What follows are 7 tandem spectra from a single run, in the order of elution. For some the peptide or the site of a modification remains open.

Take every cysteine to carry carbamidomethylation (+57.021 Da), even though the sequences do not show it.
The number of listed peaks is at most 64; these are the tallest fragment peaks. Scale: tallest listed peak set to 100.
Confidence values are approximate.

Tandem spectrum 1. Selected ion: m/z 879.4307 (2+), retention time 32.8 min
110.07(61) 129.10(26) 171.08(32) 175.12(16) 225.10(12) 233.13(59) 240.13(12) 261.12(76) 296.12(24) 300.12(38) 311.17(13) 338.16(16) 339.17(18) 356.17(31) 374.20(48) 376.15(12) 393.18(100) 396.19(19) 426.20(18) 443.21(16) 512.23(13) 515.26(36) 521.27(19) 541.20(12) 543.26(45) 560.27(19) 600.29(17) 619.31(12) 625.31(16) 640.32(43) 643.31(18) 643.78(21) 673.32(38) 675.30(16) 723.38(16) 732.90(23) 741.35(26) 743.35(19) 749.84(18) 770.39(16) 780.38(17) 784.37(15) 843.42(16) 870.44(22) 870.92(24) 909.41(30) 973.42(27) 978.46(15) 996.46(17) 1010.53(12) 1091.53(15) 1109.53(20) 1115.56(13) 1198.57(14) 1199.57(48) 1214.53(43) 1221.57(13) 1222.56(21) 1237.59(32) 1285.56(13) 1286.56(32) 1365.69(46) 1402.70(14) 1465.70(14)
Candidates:
1. AFHSSLHESIQKPYN, probability 0.99
Explained intensity: 36%
Stretches of unproven order: A1-F2, S4-L6, Y14-N15
Fragment matches:
110.07(61)(H immonium) 129.10(26)(n/a) 171.08(32)(n/a) 175.12(16)(n/a) 225.10(12)(n/a) 233.13(59)(n/a) 240.13(12)(n/a) 261.12(76)(n/a) 296.12(24)(y(2)) 300.12(38)(n/a) 311.17(13)(n/a) 338.16(16)(b(3)-H2O) 339.17(18)(n/a) 356.17(31)(b(3)) 374.20(48)(n/a) 376.15(12)(y(3)-NH3) 393.18(100)(y(3)) 396.19(19)(n/a) 426.20(18)(n/a) 443.21(16)(n/a) 512.23(13)(b(5)-H2O) 515.26(36)(n/a) 521.27(19)(y(4)) 541.20(12)(n/a) 543.26(45)(n/a) 560.27(19)(n/a) 600.29(17)(n/a) 619.31(12)(b(11)^2+) 625.31(16)(b(6)-H2O) 640.32(43)(n/a) 643.31(18)(b(6)) 643.78(21)(n/a) 673.32(38)(n/a) 675.30(16)(n/a) 723.38(16)(n/a) 732.90(23)(n/a) 741.35(26)(n/a) 743.35(19)(n/a) 749.84(18)(n/a) 770.39(16)(y(13)^2+) 780.38(17)(b(7)) 784.37(15)(n/a) 843.42(16)(n/a) 870.44(22)(precursor-H2O^2+) 870.92(24)(precursor-NH3^2+) 909.41(30)(b(8)) 973.42(27)(n/a) 978.46(15)(n/a) 996.46(17)(b(9)) 1010.53(12)(n/a) 1091.53(15)(b(10)-H2O) 1109.53(20)(b(10)) 1115.56(13)(y(9)) 1198.57(14)(n/a) 1199.57(48)(n/a) 1214.53(43)(n/a) 1221.57(13)(n/a) 1222.56(21)(n/a) 1237.59(32)(b(11)) 1285.56(13)(n/a) 1286.56(32)(n/a) 1365.69(46)(b(12)) 1402.70(14)(y(12)) 1465.70(14)(n/a)

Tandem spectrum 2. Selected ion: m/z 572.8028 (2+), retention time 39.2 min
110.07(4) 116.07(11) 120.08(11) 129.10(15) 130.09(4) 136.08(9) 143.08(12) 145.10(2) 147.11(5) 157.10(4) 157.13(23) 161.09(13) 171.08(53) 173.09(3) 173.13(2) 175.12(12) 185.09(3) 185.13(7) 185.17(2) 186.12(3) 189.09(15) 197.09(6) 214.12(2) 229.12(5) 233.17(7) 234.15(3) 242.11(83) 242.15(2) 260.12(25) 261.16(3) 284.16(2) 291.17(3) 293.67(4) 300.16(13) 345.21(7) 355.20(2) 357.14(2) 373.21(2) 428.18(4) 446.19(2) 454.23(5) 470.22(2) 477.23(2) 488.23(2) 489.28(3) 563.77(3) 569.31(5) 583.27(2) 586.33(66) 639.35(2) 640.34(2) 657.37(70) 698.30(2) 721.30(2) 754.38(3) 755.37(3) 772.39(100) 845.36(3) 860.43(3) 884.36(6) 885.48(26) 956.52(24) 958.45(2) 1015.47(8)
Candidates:
1. STAIDAPSNLR, probability 0.99
Explained intensity: 79%
Stretches of unproven order: S1-T2, S8-L10
Fragment matches:
110.07(4)(n/a) 116.07(11)(n/a) 120.08(11)(n/a) 129.10(15)(n/a) 130.09(4)(n/a) 136.08(9)(n/a) 143.08(12)(n/a) 145.10(2)(int(TA-CO)) 147.11(5)(n/a) 157.10(4)(int(PS-CO)) 157.13(23)(int(AI-CO)) 161.09(13)(a(2)) 171.08(53)(b(2)-H2O) 173.09(3)(int(TA)) 173.13(2)(n/a) 175.12(12)(y(1)) 185.09(3)(int(PS)) 185.13(7)(int(AI)) 185.17(2)(n/a) 186.12(3)(n/a) 189.09(15)(b(2)) 197.09(6)(n/a) 214.12(2)(n/a) 229.12(5)(int(ID)) 233.17(7)(n/a) 234.15(3)(n/a) 242.11(83)(b(3)-H2O) 242.15(2)(n/a) 260.12(25)(b(3)) 261.16(3)(n/a) 284.16(2)(n/a) 291.17(3)(n/a) 293.67(4)(y(5)^2+) 300.16(13)(int(AID)) 345.21(7)(a(4)) 355.20(2)(b(4)-H2O) 357.14(2)(n/a) 373.21(2)(b(4)) 428.18(4)(n/a) 446.19(2)(n/a) 454.23(5)(n/a) 470.22(2)(b(5)-H2O) 477.23(2)(n/a) 488.23(2)(b(5)) 489.28(3)(y(4)) 563.77(3)(n/a) 569.31(5)(y(5)-NH3) 583.27(2)(n/a) 586.33(66)(y(5)) 639.35(2)(y(6)-H2O) 640.34(2)(y(6)-NH3) 657.37(70)(y(6)) 698.30(2)(n/a) 721.30(2)(n/a) 754.38(3)(y(7)-H2O) 755.37(3)(y(7)-NH3) 772.39(100)(y(7)) 845.36(3)(n/a) 860.43(3)(n/a) 884.36(6)(n/a) 885.48(26)(y(8)) 956.52(24)(y(9)) 958.45(2)(n/a) 1015.47(8)(n/a)

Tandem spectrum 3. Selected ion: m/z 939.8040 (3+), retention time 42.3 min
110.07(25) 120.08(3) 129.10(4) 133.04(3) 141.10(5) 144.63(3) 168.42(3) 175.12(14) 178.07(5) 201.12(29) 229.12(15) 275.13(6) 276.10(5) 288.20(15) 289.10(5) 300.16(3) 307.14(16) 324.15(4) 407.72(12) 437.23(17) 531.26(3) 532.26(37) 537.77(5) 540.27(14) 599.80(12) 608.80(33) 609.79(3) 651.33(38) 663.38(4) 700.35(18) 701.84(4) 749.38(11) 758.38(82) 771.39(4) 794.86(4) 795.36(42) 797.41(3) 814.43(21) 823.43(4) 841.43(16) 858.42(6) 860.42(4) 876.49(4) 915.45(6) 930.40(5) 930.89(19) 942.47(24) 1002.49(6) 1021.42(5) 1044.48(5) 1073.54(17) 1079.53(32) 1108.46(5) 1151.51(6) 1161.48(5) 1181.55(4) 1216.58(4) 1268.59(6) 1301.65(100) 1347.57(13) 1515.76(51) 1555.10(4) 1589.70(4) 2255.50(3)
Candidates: unassigned

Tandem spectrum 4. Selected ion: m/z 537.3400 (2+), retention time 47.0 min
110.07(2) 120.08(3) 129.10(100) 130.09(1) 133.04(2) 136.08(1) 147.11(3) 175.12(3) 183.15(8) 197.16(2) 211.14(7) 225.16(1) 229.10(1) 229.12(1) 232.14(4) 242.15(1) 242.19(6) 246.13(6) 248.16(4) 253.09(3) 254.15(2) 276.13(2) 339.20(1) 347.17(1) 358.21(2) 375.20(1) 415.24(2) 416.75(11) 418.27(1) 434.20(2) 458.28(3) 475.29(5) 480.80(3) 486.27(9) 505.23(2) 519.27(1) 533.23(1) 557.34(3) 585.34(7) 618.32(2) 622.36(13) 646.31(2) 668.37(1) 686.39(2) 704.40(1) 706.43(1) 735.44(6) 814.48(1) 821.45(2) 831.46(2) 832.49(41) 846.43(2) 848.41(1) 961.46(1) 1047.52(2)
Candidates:
1. IKPLFGAVTK, probability 0.99
Explained intensity: 74%
Stretches of unproven order: A7-V8
Fragment matches:
110.07(2)(n/a) 120.08(3)(F immonium) 129.10(100)(y(1)-H2O) 130.09(1)(y(1)-NH3) 133.04(2)(n/a) 136.08(1)(n/a) 147.11(3)(y(1)) 175.12(3)(n/a) 183.15(8)(n/a) 197.16(2)(n/a) 211.14(7)(n/a) 225.16(1)(b(2)-NH3) 229.10(1)(n/a) 229.12(1)(n/a) 232.14(4)(n/a) 242.15(1)(n/a) 242.19(6)(b(2)) 246.13(6)(n/a) 248.16(4)(y(2)) 253.09(3)(n/a) 254.15(2)(n/a) 276.13(2)(int(FGA)) 339.20(1)(n/a) 347.17(1)(n/a) 358.21(2)(int(PLF)) 375.20(1)(int(FGAV)) 415.24(2)(int(PLFG)) 416.75(11)(y(8)^2+) 418.27(1)(y(4)) 434.20(2)(n/a) 458.28(3)(n/a) 475.29(5)(y(5)) 480.80(3)(y(9)^2+) 486.27(9)(int(PLFGA)) 505.23(2)(n/a) 519.27(1)(n/a) 533.23(1)(n/a) 557.34(3)(n/a) 585.34(7)(int(PLFGAV)) 618.32(2)(n/a) 622.36(13)(y(6)) 646.31(2)(n/a) 668.37(1)(n/a) 686.39(2)(n/a) 704.40(1)(n/a) 706.43(1)(n/a) 735.44(6)(y(7)) 814.48(1)(y(8)-H2O) 821.45(2)(n/a) 831.46(2)(n/a) 832.49(41)(y(8)) 846.43(2)(n/a) 848.41(1)(n/a) 961.46(1)(n/a) 1047.52(2)(n/a)

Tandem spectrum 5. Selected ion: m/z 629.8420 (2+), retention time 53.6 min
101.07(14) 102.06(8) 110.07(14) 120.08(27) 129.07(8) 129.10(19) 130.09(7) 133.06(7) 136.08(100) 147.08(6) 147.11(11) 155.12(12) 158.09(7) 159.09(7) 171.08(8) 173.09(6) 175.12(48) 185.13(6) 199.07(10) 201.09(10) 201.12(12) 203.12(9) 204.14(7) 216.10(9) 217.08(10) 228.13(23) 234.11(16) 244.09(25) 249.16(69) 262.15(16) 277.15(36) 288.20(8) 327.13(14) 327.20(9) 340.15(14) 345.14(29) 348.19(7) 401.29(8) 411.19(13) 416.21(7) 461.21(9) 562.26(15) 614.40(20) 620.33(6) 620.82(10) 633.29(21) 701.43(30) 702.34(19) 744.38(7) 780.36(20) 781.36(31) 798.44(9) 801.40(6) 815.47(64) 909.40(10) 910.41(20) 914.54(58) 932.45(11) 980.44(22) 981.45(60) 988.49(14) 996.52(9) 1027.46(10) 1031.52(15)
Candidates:
1. TN(deam)QVNSGGVLLR, probability 0.98
Explained intensity: 29%
Stretches of unproven order: T1-N2, G7-V9
Fragment matches:
101.07(14)(Q immonium) 102.06(8)(n/a) 110.07(14)(n/a) 120.08(27)(n/a) 129.07(8)(n/a) 129.10(19)(n/a) 130.09(7)(n/a) 133.06(7)(n/a) 136.08(100)(n/a) 147.08(6)(n/a) 147.11(11)(n/a) 155.12(12)(n/a) 158.09(7)(y(1)-NH3) 159.09(7)(n/a) 171.08(8)(n/a) 173.09(6)(n/a) 175.12(48)(y(1)) 185.13(6)(n/a) 199.07(10)(b(2)-H2O) 201.09(10)(n/a) 201.12(12)(n/a) 203.12(9)(n/a) 204.14(7)(n/a) 216.10(9)(n/a) 217.08(10)(b(2)) 228.13(23)(n/a) 234.11(16)(n/a) 244.09(25)(n/a) 249.16(69)(n/a) 262.15(16)(n/a) 277.15(36)(n/a) 288.20(8)(y(2)) 327.13(14)(b(3)-H2O) 327.20(9)(int(GGVL)) 340.15(14)(n/a) 345.14(29)(b(3)) 348.19(7)(n/a) 401.29(8)(y(3)) 411.19(13)(n/a) 416.21(7)(n/a) 461.21(9)(n/a) 562.26(15)(n/a) 614.40(20)(y(6)) 620.33(6)(n/a) 620.82(10)(n/a) 633.29(21)(n/a) 701.43(30)(y(7)) 702.34(19)(n/a) 744.38(7)(n/a) 780.36(20)(n/a) 781.36(31)(n/a) 798.44(9)(y(8)-NH3) 801.40(6)(n/a) 815.47(64)(y(8)) 909.40(10)(n/a) 910.41(20)(n/a) 914.54(58)(y(9)) 932.45(11)(n/a) 980.44(22)(n/a) 981.45(60)(n/a) 988.49(14)(n/a) 996.52(9)(n/a) 1027.46(10)(n/a) 1031.52(15)(n/a)

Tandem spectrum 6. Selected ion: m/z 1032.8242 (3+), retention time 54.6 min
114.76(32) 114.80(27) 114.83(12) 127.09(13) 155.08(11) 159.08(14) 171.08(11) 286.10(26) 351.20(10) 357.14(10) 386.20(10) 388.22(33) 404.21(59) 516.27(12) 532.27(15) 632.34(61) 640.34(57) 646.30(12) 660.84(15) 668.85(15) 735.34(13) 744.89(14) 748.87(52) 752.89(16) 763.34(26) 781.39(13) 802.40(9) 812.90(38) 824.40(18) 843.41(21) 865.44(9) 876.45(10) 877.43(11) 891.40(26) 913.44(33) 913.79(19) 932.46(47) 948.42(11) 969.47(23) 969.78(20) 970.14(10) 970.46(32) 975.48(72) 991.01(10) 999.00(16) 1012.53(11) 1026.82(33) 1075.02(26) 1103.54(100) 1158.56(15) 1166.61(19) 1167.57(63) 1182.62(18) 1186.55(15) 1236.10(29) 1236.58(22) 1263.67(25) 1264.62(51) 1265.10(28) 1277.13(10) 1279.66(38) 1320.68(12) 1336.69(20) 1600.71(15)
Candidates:
1. GDEGPIGHQGPIGQEGAPGRP(ox)GSP(ox)GLP(ox)GMP(ox)GR, probability 0.20
2. GDEGPIGHQGPIGQEGAP(ox)GRP(ox)GSPGLP(ox)GMP(ox)GR, probability 0.05
3. anything else, probability 0.75
Same sequence; the site is what is uncertain.
Fragment matches (best match):
114.76(32)(n/a) 114.80(27)(n/a) 114.83(12)(n/a) 127.09(13)(n/a) 155.08(11)(n/a) 159.08(14)(n/a) 171.08(11)(n/a) 286.10(26)(n/a) 351.20(10)(n/a) 357.14(10)(n/a) 386.20(10)(n/a) 388.22(33)(n/a) 404.21(59)(n/a) 516.27(12)(n/a) 532.27(15)(n/a) 632.34(61)(n/a) 640.34(57)(n/a) 646.30(12)(y(6)) 660.84(15)(n/a) 668.85(15)(n/a) 735.34(13)(a(8)) 744.89(14)(n/a) 748.87(52)(y(15)^2+) 752.89(16)(n/a) 763.34(26)(b(8)) 781.39(13)(n/a) 802.40(9)(n/a) 812.90(38)(y(17)^2+) 824.40(18)(n/a) 843.41(21)(n/a) 865.44(9)(n/a) 876.45(10)(n/a) 877.43(11)(y(18)^2+) 891.40(26)(b(9)) 913.44(33)(n/a) 913.79(19)(n/a) 932.46(47)(y(29)^3+) 948.42(11)(b(10)) 969.47(23)(n/a) 969.78(20)(n/a) 970.14(10)(n/a) 970.46(32)(n/a) 975.48(72)(y(30)^3+) 991.01(10)(n/a) 999.00(16)(n/a) 1012.53(11)(n/a) 1026.82(33)(precursor-H2O^3+) 1075.02(26)(y(22)^2+) 1103.54(100)(y(23)^2+) 1158.56(15)(b(12)) 1166.61(19)(n/a) 1167.57(63)(y(24)^2+) 1182.62(18)(n/a) 1186.55(15)(y(12)) 1236.10(29)(y(25)^2+) 1236.58(22)(n/a) 1263.67(25)(n/a) 1264.62(51)(y(26)^2+) 1265.10(28)(n/a) 1277.13(10)(n/a) 1279.66(38)(n/a) 1320.68(12)(n/a) 1336.69(20)(n/a) 1600.71(15)(n/a)

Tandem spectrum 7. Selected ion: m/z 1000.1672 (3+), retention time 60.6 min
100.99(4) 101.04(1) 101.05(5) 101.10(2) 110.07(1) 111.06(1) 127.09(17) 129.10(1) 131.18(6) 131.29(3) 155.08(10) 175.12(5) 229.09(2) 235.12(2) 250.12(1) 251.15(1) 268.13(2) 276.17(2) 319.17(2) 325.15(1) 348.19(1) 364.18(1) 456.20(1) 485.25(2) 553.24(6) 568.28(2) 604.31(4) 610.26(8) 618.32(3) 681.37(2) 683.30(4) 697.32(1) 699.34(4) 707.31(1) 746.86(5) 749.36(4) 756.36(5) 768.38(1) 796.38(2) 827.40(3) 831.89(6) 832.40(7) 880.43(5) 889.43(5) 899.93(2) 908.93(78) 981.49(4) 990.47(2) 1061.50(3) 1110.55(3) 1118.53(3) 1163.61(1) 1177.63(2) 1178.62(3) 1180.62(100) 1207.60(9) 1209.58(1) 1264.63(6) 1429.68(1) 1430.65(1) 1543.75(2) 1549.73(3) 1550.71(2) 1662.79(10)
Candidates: none found

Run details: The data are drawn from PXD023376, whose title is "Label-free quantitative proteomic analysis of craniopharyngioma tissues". Species sampled: Homo sapiens. Frozen tumor tissue digested with trypsin; label-free nanoLC-MS/MS on Ultimate 3000 RSLC with EASY-Spray C18 50 cm column coupled to Q Exactive Plus, data-dependent top-15 HCD acquisition. Sample conditions: material: tumor tissue; clinical group: papillary craniopharyngioma. Protease for the digest: trypsin. Precursors were fragmented using HCD; instrument: Q Exactive Plus.